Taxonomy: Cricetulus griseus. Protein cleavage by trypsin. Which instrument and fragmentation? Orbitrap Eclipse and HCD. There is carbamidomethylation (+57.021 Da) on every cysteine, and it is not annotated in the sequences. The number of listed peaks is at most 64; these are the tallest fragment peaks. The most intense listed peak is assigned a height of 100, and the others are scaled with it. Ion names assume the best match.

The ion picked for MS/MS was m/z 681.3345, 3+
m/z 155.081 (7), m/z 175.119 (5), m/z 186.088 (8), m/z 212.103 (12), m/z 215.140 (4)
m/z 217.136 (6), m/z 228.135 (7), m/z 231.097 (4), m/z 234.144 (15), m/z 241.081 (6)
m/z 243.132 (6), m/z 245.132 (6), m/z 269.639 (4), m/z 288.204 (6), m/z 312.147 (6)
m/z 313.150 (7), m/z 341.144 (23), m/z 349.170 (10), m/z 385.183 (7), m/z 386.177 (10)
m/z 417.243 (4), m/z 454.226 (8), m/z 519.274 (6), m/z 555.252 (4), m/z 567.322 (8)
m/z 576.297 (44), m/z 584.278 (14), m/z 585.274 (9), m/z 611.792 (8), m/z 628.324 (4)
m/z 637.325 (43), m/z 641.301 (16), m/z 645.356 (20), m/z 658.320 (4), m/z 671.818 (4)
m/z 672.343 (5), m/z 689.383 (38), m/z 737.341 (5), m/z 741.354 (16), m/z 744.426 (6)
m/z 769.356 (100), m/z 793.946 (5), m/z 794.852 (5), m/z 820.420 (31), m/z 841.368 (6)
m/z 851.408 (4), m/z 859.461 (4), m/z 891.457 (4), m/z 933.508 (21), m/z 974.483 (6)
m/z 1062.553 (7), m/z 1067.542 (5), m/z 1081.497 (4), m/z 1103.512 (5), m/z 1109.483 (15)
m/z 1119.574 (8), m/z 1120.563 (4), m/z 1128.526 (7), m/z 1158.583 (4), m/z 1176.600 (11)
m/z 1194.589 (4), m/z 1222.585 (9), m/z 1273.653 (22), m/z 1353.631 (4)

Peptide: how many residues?
20 residues in total.

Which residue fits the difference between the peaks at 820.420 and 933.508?
That is a gap of 113.088, so it matches leucine or isoleucine (L/I) (residue mass 113.084).

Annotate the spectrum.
{"155.081": "PG internal", "186.088": "GQ internal", "212.103": "PGG internal", "215.140": "EL-CO internal", "217.136": "LM-CO internal", "228.135": "LGG internal", "234.144": "y2", "243.132": "EL internal", "245.132": "LM internal", "312.147": "b6-H2O 2+", "341.144": "PGGE internal", "349.170": "y3", "385.183": "b7 2+", "386.177": "b3", "454.226": "PGGEL internal", "519.274": "y5", "555.252": "b11 2+", "576.297": "y6", "584.278": "b5", "585.274": "PGGELM internal", "611.792": "b12 2+", "628.324": "y13-H2O 2+", "637.325": "y13 2+", "641.301": "b6", "672.343": "y7-NH3", "689.383": "y7", "769.356": "b7", "820.420": "y8", "933.508": "y9", "1062.553": "y10", "1081.497": "a11", "1109.483": "b11", "1119.574": "y11", "1158.583": "y12-H2O", "1176.600": "y12", "1194.589": "a12", "1222.585": "b12", "1273.653": "y13", "1353.631": "b13"}

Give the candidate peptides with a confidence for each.
NRDPTGQPGGELMLGGIDSK
ID confidence: 99%